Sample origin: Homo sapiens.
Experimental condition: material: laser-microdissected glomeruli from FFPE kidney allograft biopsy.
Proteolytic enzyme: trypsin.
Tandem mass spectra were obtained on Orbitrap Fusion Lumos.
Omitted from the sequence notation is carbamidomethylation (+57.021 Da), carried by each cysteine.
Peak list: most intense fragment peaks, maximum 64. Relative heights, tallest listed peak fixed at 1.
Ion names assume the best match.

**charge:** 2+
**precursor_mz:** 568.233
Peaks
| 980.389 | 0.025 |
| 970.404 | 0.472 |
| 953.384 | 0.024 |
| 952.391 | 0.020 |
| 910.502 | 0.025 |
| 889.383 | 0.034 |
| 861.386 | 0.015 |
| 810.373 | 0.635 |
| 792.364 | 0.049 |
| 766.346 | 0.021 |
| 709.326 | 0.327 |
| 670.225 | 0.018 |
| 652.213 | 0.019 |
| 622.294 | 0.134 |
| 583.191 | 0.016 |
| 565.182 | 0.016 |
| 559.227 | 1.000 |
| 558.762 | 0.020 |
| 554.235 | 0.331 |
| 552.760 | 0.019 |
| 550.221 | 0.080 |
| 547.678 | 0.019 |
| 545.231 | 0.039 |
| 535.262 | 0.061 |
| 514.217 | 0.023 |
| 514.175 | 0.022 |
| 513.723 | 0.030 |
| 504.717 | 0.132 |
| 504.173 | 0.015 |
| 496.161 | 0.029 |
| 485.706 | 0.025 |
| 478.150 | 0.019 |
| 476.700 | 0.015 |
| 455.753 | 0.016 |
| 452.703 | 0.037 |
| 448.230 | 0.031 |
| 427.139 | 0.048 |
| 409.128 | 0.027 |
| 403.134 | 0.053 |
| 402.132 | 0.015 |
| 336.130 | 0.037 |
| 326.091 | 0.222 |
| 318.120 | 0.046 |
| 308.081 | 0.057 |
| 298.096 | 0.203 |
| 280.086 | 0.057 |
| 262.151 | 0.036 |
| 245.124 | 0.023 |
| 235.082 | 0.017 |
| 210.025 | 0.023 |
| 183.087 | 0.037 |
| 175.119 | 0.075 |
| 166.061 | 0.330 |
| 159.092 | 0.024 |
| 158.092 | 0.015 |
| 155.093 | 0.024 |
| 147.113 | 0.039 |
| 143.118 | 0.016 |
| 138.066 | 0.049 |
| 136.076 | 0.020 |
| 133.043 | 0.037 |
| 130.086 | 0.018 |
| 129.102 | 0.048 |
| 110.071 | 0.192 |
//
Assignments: imm H 110.071, imm C(cam) 133.043, a1 138.066, y1-NH3 158.092, imm W 159.092, b1 166.061, y1 175.119, y2-NH3 245.124, y2 262.151, a2 298.096, b2-H2O 308.081, b2 326.091, b3-H2O 409.128, b3 427.139, y3 448.230, y8-H2O(2+) 476.700, y8(2+) 485.706, b4-H2O 496.161, b4 514.175, y4 535.262, prec-H2O(2+) 559.227, b5-H2O 583.191, y5 622.294, b6-H2O 670.225, y6 709.326, y7-H2O 792.364, y7 810.373, y8-H2O 952.391, y8-NH3 953.384, y8 970.404
Top candidate: (+27.99)-HCTSSSWSR - 85%
Cleavages seen: 8 of 8 | Observed mass: 1134.451 Da | Residues whose order the peaks leave open: none